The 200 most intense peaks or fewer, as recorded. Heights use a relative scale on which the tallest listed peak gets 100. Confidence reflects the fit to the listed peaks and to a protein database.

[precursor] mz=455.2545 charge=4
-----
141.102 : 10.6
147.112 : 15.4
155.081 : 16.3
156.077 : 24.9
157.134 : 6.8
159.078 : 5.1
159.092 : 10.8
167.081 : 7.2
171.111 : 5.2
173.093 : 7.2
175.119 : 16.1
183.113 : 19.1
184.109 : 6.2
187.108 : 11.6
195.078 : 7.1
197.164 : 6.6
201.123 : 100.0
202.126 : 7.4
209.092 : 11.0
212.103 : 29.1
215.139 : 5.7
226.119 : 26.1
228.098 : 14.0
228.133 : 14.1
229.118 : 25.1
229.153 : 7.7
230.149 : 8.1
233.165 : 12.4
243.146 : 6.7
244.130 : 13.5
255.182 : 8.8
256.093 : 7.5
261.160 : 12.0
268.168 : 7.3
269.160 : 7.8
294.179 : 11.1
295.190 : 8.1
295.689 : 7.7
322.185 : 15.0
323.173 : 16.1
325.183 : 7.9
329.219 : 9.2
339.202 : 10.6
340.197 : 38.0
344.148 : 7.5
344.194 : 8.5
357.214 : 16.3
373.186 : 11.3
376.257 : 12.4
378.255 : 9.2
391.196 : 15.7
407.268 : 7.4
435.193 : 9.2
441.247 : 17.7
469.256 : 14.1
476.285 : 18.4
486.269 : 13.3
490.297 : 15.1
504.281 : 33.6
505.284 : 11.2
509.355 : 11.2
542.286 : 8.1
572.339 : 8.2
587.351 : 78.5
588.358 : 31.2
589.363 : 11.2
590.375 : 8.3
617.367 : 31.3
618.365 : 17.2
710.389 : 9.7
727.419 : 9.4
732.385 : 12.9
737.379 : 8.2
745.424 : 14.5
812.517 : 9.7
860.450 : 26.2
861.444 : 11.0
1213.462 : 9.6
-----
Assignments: 147.11 [y1 +K], 376.26 [y3 +KT], 490.30 [y4 +N], 587.35 [y5 +P], 294.18 [y5^2], 745.42 [y7 +GT], 860.45 [y8 +D], 325.18 [y9^3 +L], 229.12 [b2 +LD], 357.21 [b3 +K], 504.28 [b4 +F], 617.37 [b5 +L], 230.15 [y2-H2O], 727.42 [y7-H2O], 339.20 [b3-H2O], 486.27 [b4-H2O], 244.13 [b4-NH3^2], 201.12 [a2], 329.22 [a3], 476.29 [a4], 159.08 [GT internal], 184.11 [PN-CO internal], 212.10 [PN internal], 233.17 [FL-CO internal], 243.15 [NK internal], 261.16 [FL internal], 340.20 [PNK internal], 344.15 [DLD internal], 344.19 [NKT internal], 391.20 [DKF internal], 441.25 [TPNK internal], 202.13 [a2 isotope], 505.28 [b4 isotope], 588.36 [y5 isotope], 589.36 [y5 2nd isotope], 618.37 [b5 isotope]
Call: LDKFLIDLDGTPNKTK
Assignment confidence: almost certain
Modifications: none | Formula: C82H136N20O26 | Precursor error: -2.5 ppm | Bonds covered: 11 of 15 | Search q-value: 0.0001 | Protein match: Enolase (MMYC01_204193, A0A175W3F4) | Residues: 90-105 | Order not shown by the fragments: L1-D2, I6-D7, G10-T11, K14-T15

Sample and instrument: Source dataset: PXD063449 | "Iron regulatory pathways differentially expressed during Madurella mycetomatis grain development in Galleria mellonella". Source organism: Madurella mycetomatis. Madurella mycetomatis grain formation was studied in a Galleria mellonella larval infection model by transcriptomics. The sample: strain: MM55; material: mycelia; treatment: iron limitation; time: 7 days; medium: iron-deplete yeast nitrogen base with glucose and glutamine, pH 6.5; extract: SDS lysate, FASP tryptic digest. Enzymatic digestion was performed using trypsin. MS/MS on Q Exactive, fragmentation by HCD.